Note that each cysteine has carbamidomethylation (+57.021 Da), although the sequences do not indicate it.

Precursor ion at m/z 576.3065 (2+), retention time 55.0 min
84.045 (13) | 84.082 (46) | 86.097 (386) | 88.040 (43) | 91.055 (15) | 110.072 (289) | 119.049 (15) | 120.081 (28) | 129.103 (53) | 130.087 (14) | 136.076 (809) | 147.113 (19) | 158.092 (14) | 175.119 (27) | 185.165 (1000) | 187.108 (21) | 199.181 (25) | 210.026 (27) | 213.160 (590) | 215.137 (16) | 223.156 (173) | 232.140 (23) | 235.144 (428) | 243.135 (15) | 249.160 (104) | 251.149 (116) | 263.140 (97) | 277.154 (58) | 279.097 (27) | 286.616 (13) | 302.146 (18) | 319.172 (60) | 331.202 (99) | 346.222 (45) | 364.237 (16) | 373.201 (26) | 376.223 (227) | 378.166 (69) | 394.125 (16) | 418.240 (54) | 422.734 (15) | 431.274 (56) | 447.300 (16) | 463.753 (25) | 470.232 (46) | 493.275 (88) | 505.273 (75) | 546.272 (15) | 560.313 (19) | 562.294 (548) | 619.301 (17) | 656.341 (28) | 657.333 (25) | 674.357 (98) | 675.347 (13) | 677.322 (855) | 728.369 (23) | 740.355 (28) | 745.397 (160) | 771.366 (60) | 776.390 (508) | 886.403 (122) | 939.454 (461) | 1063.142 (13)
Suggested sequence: VLYVDGSVSGR (high, 99%)
Elemental formula: C50H82N14O17
Calculated mass: 1150.5982 Da
Matched intensity: 77%
Bond coverage: 9 of 10
Stretches of unproven order: V1-L2
Fragment ions:
86.097  imm L/I
88.040  imm D
136.076  imm Y
158.092  y1-NH3
175.119  y1
185.165  a2
187.108  int(SV)
213.160  b2
232.140  y2
235.144  int(YV-CO)
249.160  int(LY-CO)
263.140  int(YV)
277.154  int(LY)
302.146  y3-NH3
319.172  y3
376.223  b3
378.166  int(YVD)
418.240  y4
470.232  y9++
505.273  y5
562.294  y6
677.322  y7
776.390  y8
939.454  y9
Probable second peptide in the scan: HLLEYDDVANEQRK, 3+, precursor 577.29. Ions: y1 147.113, b2 251.149, b3 364.237, y3 431.274, b4 493.275, y4 560.313, b5 656.341, y5 674.357, y6 745.397, b6 771.366

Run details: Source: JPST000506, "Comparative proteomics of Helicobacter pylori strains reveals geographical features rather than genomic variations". Recorded for this sample: organism: Helicobacter pylori. Digested with trypsin.